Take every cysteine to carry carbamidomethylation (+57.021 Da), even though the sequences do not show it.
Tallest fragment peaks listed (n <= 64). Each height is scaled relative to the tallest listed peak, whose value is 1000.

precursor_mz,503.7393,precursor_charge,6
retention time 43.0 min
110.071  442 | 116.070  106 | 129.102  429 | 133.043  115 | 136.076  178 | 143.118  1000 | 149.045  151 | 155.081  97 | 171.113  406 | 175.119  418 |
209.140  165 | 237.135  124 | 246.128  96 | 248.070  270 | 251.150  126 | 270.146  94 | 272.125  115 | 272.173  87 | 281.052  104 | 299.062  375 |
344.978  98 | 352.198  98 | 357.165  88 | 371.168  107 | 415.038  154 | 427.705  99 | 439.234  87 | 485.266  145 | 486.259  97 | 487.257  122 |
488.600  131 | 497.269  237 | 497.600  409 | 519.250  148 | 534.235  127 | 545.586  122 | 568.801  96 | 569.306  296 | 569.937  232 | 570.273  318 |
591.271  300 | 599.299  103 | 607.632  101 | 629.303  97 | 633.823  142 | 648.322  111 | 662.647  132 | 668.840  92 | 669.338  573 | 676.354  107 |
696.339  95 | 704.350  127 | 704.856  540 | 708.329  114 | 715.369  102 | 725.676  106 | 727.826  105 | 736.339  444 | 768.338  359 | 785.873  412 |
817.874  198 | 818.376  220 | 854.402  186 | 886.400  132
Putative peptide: AVSCLNQASTTLHVNCSHCKRPM(ox)SSR
How sure: fairly confident, 90%
Modified residues: oxidation on M23
Molecular formula: C119H201N43O41S4
Mass error: +2.4 ppm
Bonds covered: 9 of 25
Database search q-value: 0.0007
From protein: GATOR2 complex protein WDR24 (WDR24, Q96S15)
Species: Homo sapiens
Precursor neutral mass: 3016.392 Da
Annotated peaks: 175.12 [y1], 439.23 [y7^2], 519.25 [y8^2], 768.34 [y12^2], 817.87 [y13^2], 545.59 [y13^3], 886.40 [y14^2], 591.27 [y14^3], 662.65 [y16^3], 696.34 [y17^3], 171.11 [b2], 487.26 [y8-CH4SO^2], 736.34 [y12-CH4SO^2], 785.87 [y13-CH4SO^2], 854.40 [y14-CH4SO^2], 143.12 [a2], 352.20 [internal-TLH], 110.07 [immonium H], 133.04 [immonium C(cam)], 818.38 [y13^2 M+1]

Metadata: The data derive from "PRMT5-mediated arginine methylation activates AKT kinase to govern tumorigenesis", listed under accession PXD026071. Derived from Homo sapiens. HA-AKT1 immunoprecipitated from transfected HEK293T cells, SDS-PAGE band excised, trypsin digested; EASY nLC 1200, C18 50 cm column, 180 min gradient; Orbitrap Fusion Lumos DDA with HCD; MaxQuant search. Sample details: strain: HEK293T; material: cells; genotype: HA-AKT1 overexpression; time: 48 h post transfection; extract: HA immunoprecipitation, AKT1 gel band. The peptides come from proteins digested with trypsin. Data were collected with HCD fragmentation on Orbitrap Fusion Lumos.